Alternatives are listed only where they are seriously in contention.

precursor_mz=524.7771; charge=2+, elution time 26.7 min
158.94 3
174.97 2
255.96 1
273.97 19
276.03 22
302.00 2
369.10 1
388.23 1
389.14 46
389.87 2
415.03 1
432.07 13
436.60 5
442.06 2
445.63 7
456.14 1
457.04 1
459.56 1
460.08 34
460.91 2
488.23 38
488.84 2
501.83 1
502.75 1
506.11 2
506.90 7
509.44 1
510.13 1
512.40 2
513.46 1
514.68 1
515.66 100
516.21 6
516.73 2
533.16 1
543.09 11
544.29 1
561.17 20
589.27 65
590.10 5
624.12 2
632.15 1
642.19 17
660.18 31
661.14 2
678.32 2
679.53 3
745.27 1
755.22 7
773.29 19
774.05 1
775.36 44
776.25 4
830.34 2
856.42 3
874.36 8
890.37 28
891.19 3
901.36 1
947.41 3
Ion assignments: 432.07 = y(3) | 561.17 = y(4) | 660.18 = y(5) | 389.14 = b(4) | 488.23 = b(5) | 543.09 = y(4)-H2O | 642.19 = y(5)-H2O | 874.36 = y(7) or b(8) | 515.66 = prec-H2O++ | 661.14 = y(5) 13C
First choice: CALTVEKER 55% or CATLVEKER 15% or M[Oxidation]QLEVEKR 5% or other 25%

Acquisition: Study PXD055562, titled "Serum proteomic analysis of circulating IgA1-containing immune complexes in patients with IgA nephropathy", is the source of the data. In terms of species, the sample is from Homo sapiens. Digestion of the proteins employed trypsin. Instrument = LTQ Orbitrap Velos. Low-resolution MS/MS; allow 0.5 m/z on fragment masses.